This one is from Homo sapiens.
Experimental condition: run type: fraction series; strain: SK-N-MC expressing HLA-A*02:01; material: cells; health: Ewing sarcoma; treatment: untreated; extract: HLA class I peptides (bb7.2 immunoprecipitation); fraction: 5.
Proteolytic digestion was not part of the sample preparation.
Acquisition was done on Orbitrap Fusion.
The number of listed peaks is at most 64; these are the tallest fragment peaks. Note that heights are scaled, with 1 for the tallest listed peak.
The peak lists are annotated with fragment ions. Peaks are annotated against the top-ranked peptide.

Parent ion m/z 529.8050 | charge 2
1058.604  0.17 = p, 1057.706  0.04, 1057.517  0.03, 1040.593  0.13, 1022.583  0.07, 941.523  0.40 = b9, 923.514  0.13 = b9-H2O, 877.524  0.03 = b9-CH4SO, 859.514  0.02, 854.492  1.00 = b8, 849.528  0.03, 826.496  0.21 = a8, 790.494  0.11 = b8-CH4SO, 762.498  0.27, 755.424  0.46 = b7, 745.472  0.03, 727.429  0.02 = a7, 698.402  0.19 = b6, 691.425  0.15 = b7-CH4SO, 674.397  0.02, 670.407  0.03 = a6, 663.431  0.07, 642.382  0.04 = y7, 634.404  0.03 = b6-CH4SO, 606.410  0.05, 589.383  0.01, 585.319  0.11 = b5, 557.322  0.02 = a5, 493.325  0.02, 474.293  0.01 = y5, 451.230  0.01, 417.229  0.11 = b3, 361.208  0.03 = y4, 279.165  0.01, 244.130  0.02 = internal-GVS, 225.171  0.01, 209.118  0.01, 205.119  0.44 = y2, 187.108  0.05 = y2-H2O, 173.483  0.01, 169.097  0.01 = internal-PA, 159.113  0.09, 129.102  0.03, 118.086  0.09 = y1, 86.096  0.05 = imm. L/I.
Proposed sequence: RLM(ox)PALGVSV
Estimated probability: 0.99
PTMs: oxidation on M3 | Protein: Nuclear factor related to kappa-B-binding protein (NFRKB, Q6P4R8) | Position in protein: 1059-1068 | Organism: Homo sapiens | Observed mass: 1057.595 Da